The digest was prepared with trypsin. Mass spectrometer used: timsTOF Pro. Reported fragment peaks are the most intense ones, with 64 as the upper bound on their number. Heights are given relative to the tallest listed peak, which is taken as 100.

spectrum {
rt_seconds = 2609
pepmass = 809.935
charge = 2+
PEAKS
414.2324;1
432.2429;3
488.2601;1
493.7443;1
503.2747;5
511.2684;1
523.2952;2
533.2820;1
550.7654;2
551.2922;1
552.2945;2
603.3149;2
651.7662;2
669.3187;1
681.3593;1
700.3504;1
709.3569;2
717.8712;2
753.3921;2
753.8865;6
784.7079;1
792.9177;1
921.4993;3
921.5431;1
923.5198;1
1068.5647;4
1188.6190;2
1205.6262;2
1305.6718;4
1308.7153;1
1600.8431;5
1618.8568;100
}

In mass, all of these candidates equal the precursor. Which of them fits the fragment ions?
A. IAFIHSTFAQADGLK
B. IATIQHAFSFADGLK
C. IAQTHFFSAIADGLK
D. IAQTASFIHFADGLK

Result: C, IAQTHFFSAIADGLK. Totals of matched b and y ions: 4 for A, 4 for B, 10 for C and 7 for D.

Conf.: 0.99
Fragment ions: 414.2324 b4; 432.2429 y4; 493.7443 b9-NH3++; 503.2747 y5; 523.2952 a5; 533.2820 b5-H2O; 551.2922 b5; 603.3149 y11++; 709.3569 y13-NH3++; 717.8712 y13++; 753.3921 y14++; 921.4993 y9; 1068.5647 y10; 1205.6262 y11; 1618.8568 prec